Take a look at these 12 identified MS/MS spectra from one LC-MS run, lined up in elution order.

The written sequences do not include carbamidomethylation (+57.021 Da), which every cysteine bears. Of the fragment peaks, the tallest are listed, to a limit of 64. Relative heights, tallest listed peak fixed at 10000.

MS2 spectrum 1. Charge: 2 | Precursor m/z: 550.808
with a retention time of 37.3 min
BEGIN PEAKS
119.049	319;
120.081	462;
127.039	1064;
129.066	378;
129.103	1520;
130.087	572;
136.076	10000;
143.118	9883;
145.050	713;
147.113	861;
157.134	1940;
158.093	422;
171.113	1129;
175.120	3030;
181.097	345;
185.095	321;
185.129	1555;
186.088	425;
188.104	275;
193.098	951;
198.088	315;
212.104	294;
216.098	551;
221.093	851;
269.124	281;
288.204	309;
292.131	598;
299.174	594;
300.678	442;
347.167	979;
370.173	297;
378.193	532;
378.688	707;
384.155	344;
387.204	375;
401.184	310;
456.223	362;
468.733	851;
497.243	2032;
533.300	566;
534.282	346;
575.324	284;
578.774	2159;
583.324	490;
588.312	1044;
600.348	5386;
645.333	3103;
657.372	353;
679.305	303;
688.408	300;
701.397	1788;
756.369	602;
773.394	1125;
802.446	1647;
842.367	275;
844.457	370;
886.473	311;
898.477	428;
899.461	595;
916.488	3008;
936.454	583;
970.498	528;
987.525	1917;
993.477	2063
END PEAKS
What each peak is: y(1) (175.120), y(2) (288.204), y(5) (600.348), y(5) 2+ (300.678), y(6) (701.397), y(7) (802.446), y(8) (916.488), y(9) (987.525), b(2) (185.129), b(3) (299.174), y(1)-NH3 (158.093), y(5)-NH3 (583.324), y(8)-H2O (898.477), y(8)-NH3 (899.461), y(9)-NH3 (970.498), a(2) (157.134)
First choice: IANTTPNTIR [99%]
PTMs: none
Theoretical neutral mass: 1099.5986 Da
Explained intensity: 31%
Taxon: Bombyx mori
Observed mass: 1099.601 Da
Order not shown by the fragments: P6-T8

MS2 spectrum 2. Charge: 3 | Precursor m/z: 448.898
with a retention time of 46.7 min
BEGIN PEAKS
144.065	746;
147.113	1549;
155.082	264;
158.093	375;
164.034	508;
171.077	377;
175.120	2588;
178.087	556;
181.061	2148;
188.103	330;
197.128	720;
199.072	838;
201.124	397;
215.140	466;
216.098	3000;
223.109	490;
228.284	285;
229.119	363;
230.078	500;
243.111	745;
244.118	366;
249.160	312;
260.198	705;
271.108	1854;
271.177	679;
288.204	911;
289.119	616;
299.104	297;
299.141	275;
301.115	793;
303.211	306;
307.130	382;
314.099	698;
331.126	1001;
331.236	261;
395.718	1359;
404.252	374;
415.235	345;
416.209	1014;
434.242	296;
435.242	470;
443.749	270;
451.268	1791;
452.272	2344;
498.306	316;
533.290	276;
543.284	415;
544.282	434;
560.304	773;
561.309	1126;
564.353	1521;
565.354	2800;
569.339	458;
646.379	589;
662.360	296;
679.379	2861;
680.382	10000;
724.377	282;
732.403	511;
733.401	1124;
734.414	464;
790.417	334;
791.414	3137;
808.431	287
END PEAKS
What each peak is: y(1) (147.113), y(2) (260.198), y(4) (498.306), y(5) (569.339), y(6) (732.403), y(7) 2+ (415.235), y(8) 2+ (443.749), a(2) (215.140)
First choice: ELESGPYATHLK [90%]
PTMs: none
Theoretical neutral mass: 1343.6721 Da
Explained intensity: 7%
Taxon: Bombyx mori
Observed mass: 1343.672 Da
Order not shown by the fragments: E1-S4, T9-H10

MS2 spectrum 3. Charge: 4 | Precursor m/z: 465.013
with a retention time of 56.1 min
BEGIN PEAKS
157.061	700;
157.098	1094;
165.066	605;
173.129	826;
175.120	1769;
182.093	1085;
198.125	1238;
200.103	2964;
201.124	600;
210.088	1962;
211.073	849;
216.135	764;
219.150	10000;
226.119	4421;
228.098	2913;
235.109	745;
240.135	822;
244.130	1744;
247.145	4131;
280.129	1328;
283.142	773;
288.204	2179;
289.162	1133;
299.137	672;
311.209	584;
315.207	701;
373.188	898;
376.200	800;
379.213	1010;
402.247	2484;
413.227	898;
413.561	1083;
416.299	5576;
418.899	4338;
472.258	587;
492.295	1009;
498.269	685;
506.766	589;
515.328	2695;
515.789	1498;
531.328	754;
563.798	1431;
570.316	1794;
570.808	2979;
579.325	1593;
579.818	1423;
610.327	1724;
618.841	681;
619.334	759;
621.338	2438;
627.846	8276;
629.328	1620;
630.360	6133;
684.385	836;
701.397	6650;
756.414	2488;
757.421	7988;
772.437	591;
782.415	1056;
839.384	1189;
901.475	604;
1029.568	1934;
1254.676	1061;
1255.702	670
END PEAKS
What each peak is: y(3) (416.299), y(4) (531.328), y(6) (757.421), y(6) 2+ (379.213), y(9) (1029.568), y(10) 2+ (579.325), y(11) (1254.676), y(11) 2+ (627.846), y(11) 3+ (418.899), y(12) 2+ (684.385), y(14) 2+ (756.414), b(2) (247.145), y(10)-H2O 2+ (570.316), y(10)-NH3 2+ (570.808), y(11)-H2O 2+ (618.841), y(11)-NH3 2+ (619.334), b(5)-H2O (472.258), a(2) (219.150), internal-VG (157.098), internal-SL-CO (173.129), internal-PQ-CO (198.125), internal-SL (201.124), internal-SK (216.135), internal-PQ (226.119), internal-VGS (244.130), internal-PQG (283.142), internal-PQGSK (498.269)
First choice: VFVGSLPQGSKPEDLRK [99%]
PTMs: none
Theoretical neutral mass: 1856.0156 Da
Explained intensity: 54%
Observed mass: 1856.023 Da
Order not shown by the fragments: V1-F2, G4-S5, G9-K11, P12-E13, L15-K17

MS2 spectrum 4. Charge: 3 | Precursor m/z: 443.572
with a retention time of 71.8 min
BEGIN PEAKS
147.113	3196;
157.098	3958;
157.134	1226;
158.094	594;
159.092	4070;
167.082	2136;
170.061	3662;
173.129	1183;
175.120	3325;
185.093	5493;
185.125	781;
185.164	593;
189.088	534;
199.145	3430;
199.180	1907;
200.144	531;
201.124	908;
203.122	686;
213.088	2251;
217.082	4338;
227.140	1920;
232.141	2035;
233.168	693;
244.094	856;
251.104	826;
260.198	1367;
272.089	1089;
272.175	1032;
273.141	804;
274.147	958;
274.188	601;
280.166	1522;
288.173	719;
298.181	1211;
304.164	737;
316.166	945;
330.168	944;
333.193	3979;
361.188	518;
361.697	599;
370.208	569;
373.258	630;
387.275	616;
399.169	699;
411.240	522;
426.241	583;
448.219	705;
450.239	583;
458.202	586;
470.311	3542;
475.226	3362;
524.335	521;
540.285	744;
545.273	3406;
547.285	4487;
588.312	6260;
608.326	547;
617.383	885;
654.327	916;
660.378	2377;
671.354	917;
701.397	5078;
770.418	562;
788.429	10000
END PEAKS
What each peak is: y(1) (147.113), y(2) (333.193), y(3) (448.219), y(4) (545.273), y(4) 2+ (273.141), b(5) (671.354), y(2)-NH3 (316.166), b(3)-NH3 (411.240), b(4)-NH3 (540.285), b(5)-NH3 (654.327), a(2) (272.175), immonium W (159.092)
First choice: WIKENIPDWK [99%]
PTMs: none
Theoretical neutral mass: 1327.6925 Da
Explained intensity: 18%
Taxon: Bombyx mori
Observed mass: 1327.694 Da
Order not shown by the fragments: W1-N5

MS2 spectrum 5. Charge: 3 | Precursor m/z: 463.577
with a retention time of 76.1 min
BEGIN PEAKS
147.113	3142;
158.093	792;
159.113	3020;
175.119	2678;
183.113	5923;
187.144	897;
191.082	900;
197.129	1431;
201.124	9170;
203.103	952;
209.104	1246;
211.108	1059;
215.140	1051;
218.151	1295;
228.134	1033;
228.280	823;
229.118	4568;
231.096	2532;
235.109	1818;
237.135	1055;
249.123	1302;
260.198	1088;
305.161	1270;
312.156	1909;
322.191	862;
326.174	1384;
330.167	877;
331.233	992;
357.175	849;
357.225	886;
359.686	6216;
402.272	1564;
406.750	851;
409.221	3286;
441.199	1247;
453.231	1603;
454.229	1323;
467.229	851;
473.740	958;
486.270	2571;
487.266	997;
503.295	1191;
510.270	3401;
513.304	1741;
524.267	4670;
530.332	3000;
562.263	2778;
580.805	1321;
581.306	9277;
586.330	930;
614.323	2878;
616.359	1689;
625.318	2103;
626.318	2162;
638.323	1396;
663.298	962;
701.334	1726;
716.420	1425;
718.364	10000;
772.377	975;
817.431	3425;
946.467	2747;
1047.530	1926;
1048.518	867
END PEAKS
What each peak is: y(1) (175.119), y(3) (409.221), y(4) (510.270), y(5) (581.306), y(6) (718.364), y(6) 2+ (359.686), y(7) (817.431), y(8) (946.467), y(8) 2+ (473.740), y(9) (1047.530), y(9) 2+ (524.267), y(10) 2+ (580.805), y(11) 2+ (638.323), b(2) (229.118), y(1)-NH3 (158.093), y(6)-NH3 (701.334), b(2)-H2O (211.108), a(2) (201.124), internal-LT-CO (187.144), internal-LT-H2O (197.129), internal-TE-CO (203.103), internal-HA (209.104), internal-LT (215.140), internal-TE (231.096), internal-FS (235.109), internal-VH (237.135), internal-TF (249.123), internal-DLT-H2O (312.156), internal-DLT (330.167), internal-TEVH (467.229)
First choice: LDLTEVHATFSR [98%]
PTMs: none
Theoretical neutral mass: 1387.7096 Da
Explained intensity: 60%
Taxon: Bombyx mori
Observed mass: 1387.709 Da
Order not shown by the fragments: F10-S11
Apparently also in the isolation window: RISEQFTAMFR/3 at m/z 462.57, with y(2) (322.191), b(3) (357.225), y(3) (453.231), b(4) (486.270), b(5) (614.323)

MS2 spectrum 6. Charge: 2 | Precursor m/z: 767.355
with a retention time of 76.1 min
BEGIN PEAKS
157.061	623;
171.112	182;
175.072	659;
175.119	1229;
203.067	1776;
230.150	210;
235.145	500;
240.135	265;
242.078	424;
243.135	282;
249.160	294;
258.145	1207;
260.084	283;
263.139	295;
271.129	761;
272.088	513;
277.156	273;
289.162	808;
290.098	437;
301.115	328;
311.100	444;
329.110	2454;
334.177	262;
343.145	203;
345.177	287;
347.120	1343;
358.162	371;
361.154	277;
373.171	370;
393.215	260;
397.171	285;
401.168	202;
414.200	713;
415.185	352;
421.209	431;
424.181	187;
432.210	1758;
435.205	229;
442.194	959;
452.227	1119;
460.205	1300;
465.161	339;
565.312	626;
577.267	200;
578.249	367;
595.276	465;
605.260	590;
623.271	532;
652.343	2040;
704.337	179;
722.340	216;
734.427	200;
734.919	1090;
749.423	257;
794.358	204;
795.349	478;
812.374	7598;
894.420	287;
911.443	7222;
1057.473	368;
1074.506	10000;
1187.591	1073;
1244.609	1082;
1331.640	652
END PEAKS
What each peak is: y(1) (175.119), y(2) (289.162), y(3) (452.227), y(4) (565.312), y(5) (652.343), y(6) (812.374), y(7) (911.443), y(8) (1074.506), y(9) (1187.591), y(10) (1244.609), y(11) (1331.640), b(2) (203.067), b(3) (290.098), b(4) (347.120), b(5) (460.205), b(6) (623.271), b(7) (722.340), y(3)-NH3 (435.205), y(6)-H2O (794.358), y(6)-NH3 (795.349), y(7)-NH3 (894.420), y(8)-NH3 (1057.473), b(3)-H2O (272.088), b(4)-H2O (329.110), b(5)-H2O (442.194), b(6)-H2O (605.260), a(2) (175.072), a(5) (432.210), a(6) (595.276), internal-GL (171.112), internal-YV-CO (235.145), internal-SGL-H2O (240.135), internal-LY-CO (249.160), internal-SGL (258.145), internal-YV (263.139), internal-LY (277.156), internal-GLY (334.177), internal-CSL-H2O (343.145), internal-CSL (361.154), internal-DSGL (373.171), internal-SGLY (421.209)
First choice: SDSGLYVCSLYNR [99%]
PTMs: only the fixed ones
Theoretical neutral mass: 1532.6929 Da
Explained intensity: 86%
Observed mass: 1532.695 Da
Order not shown by the fragments: S1-D2

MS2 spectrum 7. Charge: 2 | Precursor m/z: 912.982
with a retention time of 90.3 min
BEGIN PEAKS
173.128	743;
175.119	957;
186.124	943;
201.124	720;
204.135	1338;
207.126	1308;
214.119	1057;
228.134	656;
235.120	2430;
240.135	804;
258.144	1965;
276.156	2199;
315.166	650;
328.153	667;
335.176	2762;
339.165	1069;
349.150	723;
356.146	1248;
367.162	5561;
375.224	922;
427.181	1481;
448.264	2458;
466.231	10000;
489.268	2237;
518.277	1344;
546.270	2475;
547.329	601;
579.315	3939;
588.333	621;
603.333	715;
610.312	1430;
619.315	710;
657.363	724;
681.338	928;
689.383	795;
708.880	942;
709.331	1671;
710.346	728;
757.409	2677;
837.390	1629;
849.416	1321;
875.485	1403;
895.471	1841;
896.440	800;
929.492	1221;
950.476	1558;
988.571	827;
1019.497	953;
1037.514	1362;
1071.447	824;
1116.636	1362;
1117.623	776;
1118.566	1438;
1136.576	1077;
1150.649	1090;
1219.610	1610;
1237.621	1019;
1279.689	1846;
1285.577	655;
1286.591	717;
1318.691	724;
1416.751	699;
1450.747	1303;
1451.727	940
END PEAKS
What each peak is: y(2) (276.156), y(3) (375.224), y(4) (489.268), y(5) (588.333), y(6) (689.383), y(8) (875.485), y(9) (988.571), y(10) (1116.636), y(11) (1279.689), y(12) (1416.751), y(12) 2+ (708.880), y(13) 2+ (757.409), b(5) (546.270), b(6) (709.331), b(7) (837.390), b(8) (950.476), b(9) (1037.514), b(10) (1136.576), b(11) (1237.621), b(11) 2+ (619.315), b(13) (1450.747), y(2)-H2O (258.144), b(9)-H2O (1019.497), b(10)-H2O (1118.566), b(11)-H2O (1219.610), b(11)-H2O 2+ (610.312), b(12)-H2O (1318.691), a(5) (518.277), a(6) (681.338), internal-TVN (315.166)
First choice: (pyro)-QSIPHYQLSVTVNVEK [99%]
PTMs: cyclisation to pyroglutamate on the N-terminus
Theoretical neutral mass: 1823.9418 Da
Explained intensity: 43%
Observed mass: 1823.949 Da
Order not shown by the fragments: Q1-I3, E15-K16

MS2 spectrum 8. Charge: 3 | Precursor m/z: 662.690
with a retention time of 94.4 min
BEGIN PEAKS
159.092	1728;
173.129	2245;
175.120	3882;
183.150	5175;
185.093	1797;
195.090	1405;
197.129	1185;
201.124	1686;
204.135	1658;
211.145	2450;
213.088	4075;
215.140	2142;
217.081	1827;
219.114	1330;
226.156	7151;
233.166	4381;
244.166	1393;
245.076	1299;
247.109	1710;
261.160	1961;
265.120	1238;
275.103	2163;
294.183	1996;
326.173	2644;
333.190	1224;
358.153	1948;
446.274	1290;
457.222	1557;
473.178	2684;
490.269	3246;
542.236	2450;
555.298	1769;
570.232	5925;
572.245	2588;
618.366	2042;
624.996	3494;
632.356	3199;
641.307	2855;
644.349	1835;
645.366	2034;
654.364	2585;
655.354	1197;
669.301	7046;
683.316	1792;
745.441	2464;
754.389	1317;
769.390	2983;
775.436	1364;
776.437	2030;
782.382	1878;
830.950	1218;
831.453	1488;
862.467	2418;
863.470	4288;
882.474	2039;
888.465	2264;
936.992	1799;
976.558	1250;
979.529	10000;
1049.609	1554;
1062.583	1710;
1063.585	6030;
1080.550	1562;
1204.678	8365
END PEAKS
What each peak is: y(2) (294.183), y(4) (555.298), y(5) (654.364), y(6) (769.390), y(7) (882.474), y(8) (979.529), y(8) 2+ (490.269), y(10) (1204.678), y(14) 2+ (830.950), y(15) 2+ (888.465), y(16) 2+ (936.992), y(16) 3+ (624.996), b(2) (211.145), b(3) (326.173), b(6) (683.316), b(7) (782.382), a(2) (183.150), a(7) (754.389), internal-YGH (358.153), internal-YGHV (457.222), internal-DYGH (473.178), internal-PDYGH (570.232), internal-PDYGHV (669.301), y(14) 2+ 13C (831.453)
First choice: LPDYGHVPKPLDVNFFK [99%]
PTMs: none
Theoretical neutral mass: 1985.0411 Da
Explained intensity: 46%
Observed mass: 1985.048 Da
Order not shown by the fragments: Y4-H6, P8-K9, N14-F15, F16-K17

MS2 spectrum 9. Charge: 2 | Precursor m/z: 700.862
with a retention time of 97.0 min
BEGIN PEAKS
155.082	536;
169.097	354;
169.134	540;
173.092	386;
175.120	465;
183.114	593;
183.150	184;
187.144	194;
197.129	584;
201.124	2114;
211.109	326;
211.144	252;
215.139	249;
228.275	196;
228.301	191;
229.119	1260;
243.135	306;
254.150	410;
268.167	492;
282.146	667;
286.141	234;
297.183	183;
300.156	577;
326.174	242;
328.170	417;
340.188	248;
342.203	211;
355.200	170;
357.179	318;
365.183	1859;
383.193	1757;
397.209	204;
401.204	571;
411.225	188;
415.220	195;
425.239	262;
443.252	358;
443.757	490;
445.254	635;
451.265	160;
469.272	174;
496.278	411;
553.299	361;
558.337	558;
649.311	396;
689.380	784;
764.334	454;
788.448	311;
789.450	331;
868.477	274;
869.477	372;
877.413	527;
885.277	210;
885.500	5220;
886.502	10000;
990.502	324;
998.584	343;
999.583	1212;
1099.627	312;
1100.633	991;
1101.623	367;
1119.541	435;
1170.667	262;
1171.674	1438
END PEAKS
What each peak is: y(1) (175.120), y(5) (649.311), y(6) (764.334), y(7) (877.413), y(8) (990.502), y(9) (1119.541), b(2) (169.097), b(4) (411.225)
First choice: APLELLDLSNCR [90%]
PTMs: only the fixed ones
Theoretical neutral mass: 1399.7129 Da
Explained intensity: 7%
Observed mass: 1399.709 Da
Order not shown by the fragments: A1-P2, L8-C11

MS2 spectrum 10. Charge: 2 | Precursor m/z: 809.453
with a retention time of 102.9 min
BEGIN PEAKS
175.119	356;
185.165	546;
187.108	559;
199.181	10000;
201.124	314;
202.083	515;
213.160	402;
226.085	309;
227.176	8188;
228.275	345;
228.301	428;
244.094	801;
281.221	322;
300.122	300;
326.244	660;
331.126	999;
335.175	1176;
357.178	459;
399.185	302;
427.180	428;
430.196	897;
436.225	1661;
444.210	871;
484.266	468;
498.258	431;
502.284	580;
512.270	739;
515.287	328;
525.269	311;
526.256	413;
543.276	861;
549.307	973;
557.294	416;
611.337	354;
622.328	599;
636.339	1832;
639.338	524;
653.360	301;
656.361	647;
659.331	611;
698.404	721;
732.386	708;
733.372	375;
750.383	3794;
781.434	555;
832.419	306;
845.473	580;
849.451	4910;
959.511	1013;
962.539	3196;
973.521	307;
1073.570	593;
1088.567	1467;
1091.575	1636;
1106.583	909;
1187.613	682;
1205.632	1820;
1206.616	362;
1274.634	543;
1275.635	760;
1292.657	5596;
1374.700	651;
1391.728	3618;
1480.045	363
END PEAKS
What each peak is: y(3) (335.175), y(4) (436.225), y(5) (549.307), y(6) (636.339), y(7) (750.383), y(8) (849.451), y(9) (962.539), y(10) (1091.575), y(11) (1205.632), y(12) (1292.657), y(13) (1391.728), b(2) (227.176), b(3) (326.244), b(6) (656.361), y(8)-NH3 (832.419), y(10)-H2O (1073.570), y(11)-H2O (1187.613), y(12)-H2O (1274.634), y(12)-NH3 (1275.635), y(13)-NH3 (1374.700), b(6)-NH3 (639.338), a(2) (199.181), internal-IV-CO (185.165), internal-VS (187.108), internal-SL (201.124), internal-SN (202.083), internal-IV (213.160), internal-NE (244.094), internal-SNE (331.126), internal-NEI (357.178), internal-VSNE (430.196), internal-SNEI (444.210)
First choice: IIVSNEIVNSLTGMK [99%]
PTMs: none
Theoretical neutral mass: 1616.8807 Da
Explained intensity: 78%
Taxon: Bombyx mori
Observed mass: 1616.891 Da
Order not shown by the fragments: G13-K15
Apparently also in the isolation window: FGGLHFFNPVPVMR/2 at m/z 809.42, with y(1) (175.119), y(4) (502.284), b(6) (659.331), y(6) (698.404), y(8) (959.511), y(9) (1106.583)

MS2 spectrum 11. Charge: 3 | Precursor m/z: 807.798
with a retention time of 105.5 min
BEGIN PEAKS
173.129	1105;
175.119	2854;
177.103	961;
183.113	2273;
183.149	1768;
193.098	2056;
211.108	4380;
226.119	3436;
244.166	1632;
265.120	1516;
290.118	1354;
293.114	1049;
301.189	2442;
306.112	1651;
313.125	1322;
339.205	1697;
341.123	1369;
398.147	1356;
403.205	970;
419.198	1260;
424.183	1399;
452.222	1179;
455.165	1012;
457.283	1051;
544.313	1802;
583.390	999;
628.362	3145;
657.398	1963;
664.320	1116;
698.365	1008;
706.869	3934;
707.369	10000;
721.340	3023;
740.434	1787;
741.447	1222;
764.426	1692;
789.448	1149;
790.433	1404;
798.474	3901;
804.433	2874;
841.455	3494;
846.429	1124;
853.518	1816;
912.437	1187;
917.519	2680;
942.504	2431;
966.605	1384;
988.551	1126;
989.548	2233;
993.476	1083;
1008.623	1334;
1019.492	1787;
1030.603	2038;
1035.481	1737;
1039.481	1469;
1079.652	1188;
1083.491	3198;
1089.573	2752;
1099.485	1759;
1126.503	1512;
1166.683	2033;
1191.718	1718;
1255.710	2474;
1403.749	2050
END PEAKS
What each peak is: y(2) (244.166), y(3) (301.189), y(5) (457.283), y(6) (544.313), y(7) (657.398), y(8) (804.433), y(9) (917.519), y(10) (1030.603), y(12) (1255.710), y(12) 2+ (628.362), b(5) (583.390), b(7) (741.447), b(8) (798.474), b(10) (1008.623), b(11) (1079.652), b(12) (1166.683), y(8)-CH4SO (740.434), y(9)-CH4SO (853.518), y(10)-CH4SO (966.605), y(12)-CH4SO (1191.718), b(3)-H2O (339.205), internal-AGP (226.119)
First choice: KEVILSAGPIASPQLLM(ox)LSGVGPK [99%]
PTMs: oxidation on M17
Theoretical neutral mass: 2420.3713 Da
Explained intensity: 35%
Observed mass: 2420.372 Da
Order not shown by the fragments: K1-L5, S6-A7, P9-I10, P13-Q14, G20-V21, P23-K24

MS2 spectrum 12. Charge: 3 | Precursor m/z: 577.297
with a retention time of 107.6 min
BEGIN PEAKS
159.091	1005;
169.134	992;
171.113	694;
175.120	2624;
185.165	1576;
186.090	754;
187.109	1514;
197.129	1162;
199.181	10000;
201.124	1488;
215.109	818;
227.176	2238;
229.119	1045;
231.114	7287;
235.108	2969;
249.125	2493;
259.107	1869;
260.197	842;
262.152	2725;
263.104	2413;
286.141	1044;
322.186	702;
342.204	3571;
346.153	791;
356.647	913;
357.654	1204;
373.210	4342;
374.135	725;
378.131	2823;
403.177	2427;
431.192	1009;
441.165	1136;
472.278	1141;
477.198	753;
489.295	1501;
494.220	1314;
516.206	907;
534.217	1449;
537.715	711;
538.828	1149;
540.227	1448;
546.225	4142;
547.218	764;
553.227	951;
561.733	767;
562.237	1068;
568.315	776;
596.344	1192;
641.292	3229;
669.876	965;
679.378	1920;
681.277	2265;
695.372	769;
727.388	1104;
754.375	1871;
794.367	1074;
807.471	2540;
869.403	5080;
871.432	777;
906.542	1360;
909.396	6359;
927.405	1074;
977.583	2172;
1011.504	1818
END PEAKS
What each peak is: y(2) (260.197), y(6) (679.378), y(7) (807.471), y(8) (906.542), y(9) (977.583), y(9) 2+ (489.295), y(10) 2+ (538.828), y(11) 2+ (596.344), y(12) 2+ (669.876), y(13) 2+ (727.388), y(4)-NH3 2+ (201.124), b(2)-H2O (259.107), b(3)-H2O (374.135), a(2) (249.125)
First choice: EFDFDVAVKNFASLK [99%]
PTMs: none
Theoretical neutral mass: 1728.8723 Da
Explained intensity: 18%
Observed mass: 1728.869 Da
Order not shown by the fragments: E1-F2, N10-S13, L14-K15

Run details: Sample organism: Bombyx mori. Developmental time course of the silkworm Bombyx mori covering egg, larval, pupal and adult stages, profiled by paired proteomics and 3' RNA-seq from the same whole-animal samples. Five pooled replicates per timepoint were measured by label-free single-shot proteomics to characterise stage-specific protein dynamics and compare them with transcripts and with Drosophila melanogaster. The sample: material: whole animal; time: pupa, day 3 post-pupation; stage: pupa. The peptides result from digestion with trypsin. MS2 spectra: HCD, acquired on Orbitrap Exploris 480.